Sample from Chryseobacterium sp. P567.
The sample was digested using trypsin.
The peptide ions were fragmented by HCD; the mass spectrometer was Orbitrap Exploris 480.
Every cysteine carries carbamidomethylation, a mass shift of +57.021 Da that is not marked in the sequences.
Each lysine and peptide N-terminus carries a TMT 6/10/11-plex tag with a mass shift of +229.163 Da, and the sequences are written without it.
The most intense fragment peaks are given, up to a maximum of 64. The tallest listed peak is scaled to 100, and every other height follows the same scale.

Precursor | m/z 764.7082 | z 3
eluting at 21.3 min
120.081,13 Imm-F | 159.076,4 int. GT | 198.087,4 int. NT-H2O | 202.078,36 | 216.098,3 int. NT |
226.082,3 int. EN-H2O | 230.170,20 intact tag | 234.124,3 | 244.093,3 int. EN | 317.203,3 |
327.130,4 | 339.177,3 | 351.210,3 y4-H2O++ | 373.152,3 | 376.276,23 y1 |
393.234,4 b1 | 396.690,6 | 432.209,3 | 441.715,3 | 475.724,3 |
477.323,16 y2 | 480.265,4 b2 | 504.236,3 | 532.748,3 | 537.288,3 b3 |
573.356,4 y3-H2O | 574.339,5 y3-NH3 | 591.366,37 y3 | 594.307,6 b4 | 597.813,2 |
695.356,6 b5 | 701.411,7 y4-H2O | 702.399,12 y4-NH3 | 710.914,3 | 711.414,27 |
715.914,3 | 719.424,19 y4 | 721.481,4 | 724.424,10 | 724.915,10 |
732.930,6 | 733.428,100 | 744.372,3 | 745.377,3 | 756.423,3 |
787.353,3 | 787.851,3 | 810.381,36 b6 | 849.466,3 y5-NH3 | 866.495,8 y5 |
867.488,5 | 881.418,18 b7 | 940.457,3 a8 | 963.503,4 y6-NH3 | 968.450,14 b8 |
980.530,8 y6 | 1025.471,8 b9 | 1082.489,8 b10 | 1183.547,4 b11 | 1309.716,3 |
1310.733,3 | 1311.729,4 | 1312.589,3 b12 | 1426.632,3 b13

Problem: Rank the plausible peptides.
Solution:
1) YSGGTDASGGTENFQNTK - 99%

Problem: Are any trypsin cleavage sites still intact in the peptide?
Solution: No, none.